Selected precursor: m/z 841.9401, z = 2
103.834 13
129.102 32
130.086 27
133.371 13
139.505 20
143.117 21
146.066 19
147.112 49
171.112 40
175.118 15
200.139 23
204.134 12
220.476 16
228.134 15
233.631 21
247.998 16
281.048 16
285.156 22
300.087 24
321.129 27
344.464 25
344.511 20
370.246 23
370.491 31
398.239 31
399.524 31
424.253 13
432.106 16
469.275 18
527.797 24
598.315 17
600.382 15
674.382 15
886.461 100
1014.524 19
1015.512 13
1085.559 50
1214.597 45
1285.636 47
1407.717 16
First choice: VANLAEAQPDREIEK (0.99)
Modifications: none; Molecular formula: C71H119N21O26; Calculated mass: 1681.8635 Da; Error: +1.3 ppm; Explained intensity: 60%; Bonds covered: 10 of 14; Order not fixed by the main ion series: V1-A2, P9-D10, R11-I13
Assigned peaks:
| m/z | ion |
|---|---|
| 147.112 | y1 |
| 674.382 | y5 |
| 886.461 | y7 |
| 1014.524 | y8 |
| 1085.559 | y9 |
| 1214.597 | y10 |
| 1285.636 | y11 |
| 171.112 | b2 |
| 285.156 | b3 |
| 398.239 | b4 |
| 469.275 | b5 |
| 598.315 | b6 |
| 1407.717 | b13 |
| 129.102 | y1-H2O |
| 130.086 | y1-NH3 |
| 143.117 | a2 |
| 370.246 | a4 |
| 200.139 | int(NL-CO) |
| 228.134 | int(NL) |

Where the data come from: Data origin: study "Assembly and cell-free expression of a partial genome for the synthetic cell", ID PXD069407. A multicistronic plasmid carrying several genes relevant to a synthetic cell, forming a partial minimal genome, was expressed in the recombinant PURE cell-free system. Conditions of this sample: material: cell-free expression reaction (PURE system); time: 16 h at 37 °C; extract: tryptic digest. The proteins underwent trypsin digestion. The experiment used Q Exactive as its mass spectrometer.